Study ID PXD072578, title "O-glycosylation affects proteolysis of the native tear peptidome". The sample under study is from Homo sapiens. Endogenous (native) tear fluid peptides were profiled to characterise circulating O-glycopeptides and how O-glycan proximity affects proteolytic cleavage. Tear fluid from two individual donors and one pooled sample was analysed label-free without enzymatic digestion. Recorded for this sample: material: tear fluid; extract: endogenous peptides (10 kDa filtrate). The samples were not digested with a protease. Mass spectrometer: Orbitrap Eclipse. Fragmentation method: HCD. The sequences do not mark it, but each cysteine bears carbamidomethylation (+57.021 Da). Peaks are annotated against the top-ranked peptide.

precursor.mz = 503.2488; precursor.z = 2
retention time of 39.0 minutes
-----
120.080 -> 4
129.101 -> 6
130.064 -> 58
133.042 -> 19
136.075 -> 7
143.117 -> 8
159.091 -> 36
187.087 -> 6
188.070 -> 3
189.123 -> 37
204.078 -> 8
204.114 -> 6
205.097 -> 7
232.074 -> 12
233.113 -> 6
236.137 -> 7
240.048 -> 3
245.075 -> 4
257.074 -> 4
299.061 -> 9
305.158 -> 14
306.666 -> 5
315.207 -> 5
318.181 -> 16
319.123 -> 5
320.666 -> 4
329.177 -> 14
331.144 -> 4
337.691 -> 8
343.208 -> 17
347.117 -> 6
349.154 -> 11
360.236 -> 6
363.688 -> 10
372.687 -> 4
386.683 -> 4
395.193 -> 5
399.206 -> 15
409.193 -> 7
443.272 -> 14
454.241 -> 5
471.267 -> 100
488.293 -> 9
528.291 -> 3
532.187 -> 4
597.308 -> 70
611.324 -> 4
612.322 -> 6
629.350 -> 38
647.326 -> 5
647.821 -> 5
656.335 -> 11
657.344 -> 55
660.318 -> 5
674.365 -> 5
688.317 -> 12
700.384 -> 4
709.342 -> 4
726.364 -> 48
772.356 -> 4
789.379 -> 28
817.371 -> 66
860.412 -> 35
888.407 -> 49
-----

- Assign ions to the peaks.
  y2 +AV	189.123
y3 +C	349.154
b3 +RSV	343.208
b4 +Q	471.267
b4++	236.137
b5 +W	657.344
b5++	329.177
b6 +C	817.371
b6++	409.193
b7 +A	888.407
y3-H2O	331.144
b4-NH3	454.241
b5-NH3++	320.666
a4	443.272
a5	629.350
a6	789.379
a7	860.412
int(CA-CO)	204.078
int(CA)	232.074
int(WC-CO)	319.123
int(WC)	347.117
imm. C(cam)	133.042
imm. W	159.091

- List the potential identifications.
  RSVQWCAV (confidence 0.99)

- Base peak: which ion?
  The peak at m/z 471.267 is b4: the first 4 residues (RSVQ), charge 1+.

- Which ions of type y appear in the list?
  y2 and y3.

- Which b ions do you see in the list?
  b3, b4, b5, b6 and b7.

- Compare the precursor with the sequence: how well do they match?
  That is an error of -3.1 ppm, since the calculated m/z is 503.2504.